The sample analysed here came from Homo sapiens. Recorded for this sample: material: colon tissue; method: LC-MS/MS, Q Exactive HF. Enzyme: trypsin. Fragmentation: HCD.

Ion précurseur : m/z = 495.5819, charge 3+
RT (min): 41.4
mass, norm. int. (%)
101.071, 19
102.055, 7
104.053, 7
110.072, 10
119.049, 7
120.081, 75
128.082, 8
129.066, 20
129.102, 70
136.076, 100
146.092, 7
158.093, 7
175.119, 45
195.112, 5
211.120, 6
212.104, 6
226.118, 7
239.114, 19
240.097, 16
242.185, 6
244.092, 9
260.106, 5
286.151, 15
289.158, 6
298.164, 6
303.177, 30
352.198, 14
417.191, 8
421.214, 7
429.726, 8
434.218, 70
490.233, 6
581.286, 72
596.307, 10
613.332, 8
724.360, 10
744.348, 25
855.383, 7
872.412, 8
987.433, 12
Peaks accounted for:
  101.071 a1
  104.053 imm. M
  120.081 imm. F
  136.076 imm. Y
  158.093 y1-NH3
  175.119 y1
  239.114 b2-H2O
  240.097 b2-NH3
  242.185 internal LK
  244.092 internal DQ
  260.106 internal MQ
  286.151 y2-NH3
  298.164 b5-H2O 2+
  303.177 y2
  352.198 b3-H2O
  417.191 y3-NH3
  434.218 y3
  581.286 y4
  596.307 b5-NH3
  613.332 b5
  724.360 b6-NH3
  744.348 y5
  855.383 y6-NH3
  872.412 y6
  987.433 y7
Rank 1: QQLKDQYFMQR (confidence 0.99)
Mods: none
Elemental formula: C65H101N19O19S
Explained intensity: 77%
Neutral mass: 1483.724 Da
Residues the ladder does not order: Q1-K4